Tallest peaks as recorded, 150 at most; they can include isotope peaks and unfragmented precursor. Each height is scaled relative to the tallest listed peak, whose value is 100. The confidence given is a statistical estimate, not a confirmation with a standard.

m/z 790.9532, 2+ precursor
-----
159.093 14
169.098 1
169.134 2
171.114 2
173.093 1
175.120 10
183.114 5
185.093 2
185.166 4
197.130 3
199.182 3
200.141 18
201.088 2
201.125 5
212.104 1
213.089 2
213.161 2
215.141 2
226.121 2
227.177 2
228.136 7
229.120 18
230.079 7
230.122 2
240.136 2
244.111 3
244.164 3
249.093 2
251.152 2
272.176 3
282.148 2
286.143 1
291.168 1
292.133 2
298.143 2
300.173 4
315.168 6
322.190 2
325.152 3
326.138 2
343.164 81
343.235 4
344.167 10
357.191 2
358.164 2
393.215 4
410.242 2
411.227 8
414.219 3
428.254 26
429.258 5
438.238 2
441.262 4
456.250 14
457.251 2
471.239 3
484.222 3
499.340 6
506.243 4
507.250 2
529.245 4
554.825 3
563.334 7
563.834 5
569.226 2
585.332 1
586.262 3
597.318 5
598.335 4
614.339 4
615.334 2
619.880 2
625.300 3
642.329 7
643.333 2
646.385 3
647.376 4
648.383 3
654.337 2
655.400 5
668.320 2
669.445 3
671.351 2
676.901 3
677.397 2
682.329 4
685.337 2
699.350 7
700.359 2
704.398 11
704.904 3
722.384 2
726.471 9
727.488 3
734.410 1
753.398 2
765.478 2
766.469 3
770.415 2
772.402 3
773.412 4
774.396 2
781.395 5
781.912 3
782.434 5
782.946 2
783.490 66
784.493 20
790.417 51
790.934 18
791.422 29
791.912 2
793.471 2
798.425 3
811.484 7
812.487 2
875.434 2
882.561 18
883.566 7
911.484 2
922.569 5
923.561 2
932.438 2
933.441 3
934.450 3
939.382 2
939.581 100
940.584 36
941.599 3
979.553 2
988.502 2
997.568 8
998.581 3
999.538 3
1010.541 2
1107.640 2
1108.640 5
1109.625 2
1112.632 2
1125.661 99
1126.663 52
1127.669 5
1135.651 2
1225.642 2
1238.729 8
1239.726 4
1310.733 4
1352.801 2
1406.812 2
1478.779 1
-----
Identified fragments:
343.24,y3 +PVK
499.34,y4 +R
669.45,y6 +GI
726.47,y7 +G
783.49,y8 +G
882.56,y9 +V
939.58,y10 +G
1125.66,y11 +W
563.33,y11^2
619.88,y12^2 +I
1352.80,y13 +N
676.90,y13^2
734.41,y14^2 +D
229.12,b2 +LD
343.16,b3 +N
456.25,b4 +I
642.33,b5 +W
699.35,b6 +G
798.43,b7 +V
766.47,y8-17
1108.64,y11-17
554.83,y11-17^2
325.15,b3-18
326.14,b3-17
438.24,b4-18
625.30,b5-17
682.33,b6-17
781.40,b7-17
201.13,a2
315.17,a3
428.25,a4
671.35,a6
782.43,parent-17^2
169.13,int(PV-28)
171.11,int(GI)
197.13,int(PV)
200.14,int(NI-28)
228.14,int(NI)
230.08,int(DN)
244.11,int(WG)
272.18,int(IW-28)
300.17,int(IW)
414.22,int(NIW)
471.24,int(NIWG)
529.25,int(DNIW)
159.09,immonium W
230.12,b2+i
344.17,b3+i
429.26,a4+i
457.25,b4+i
563.83,y11^2+i
643.33,b5+i
677.40,y13^2+i
700.36,b6+i
784.49,y8+i
883.57,y9+i
940.58,y10+i
1126.66,y11+i
1127.67,y11+2i
Possible identities:
- LDNIWGVGGGIRPVK 99%
Formula: C72H117N21O19; Share of listed intensity explained: 68%; Measured neutral mass: 1579.892 Da

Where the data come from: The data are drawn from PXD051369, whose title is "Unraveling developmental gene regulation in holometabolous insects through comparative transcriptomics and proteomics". Organism(s): Bombyx mori. Experimental condition: material: whole animal; time: egg, freshly laid (white); stage: egg. The proteins were cleaved with trypsin. The instrument was Orbitrap Exploris 480, and the fragmentation method was HCD.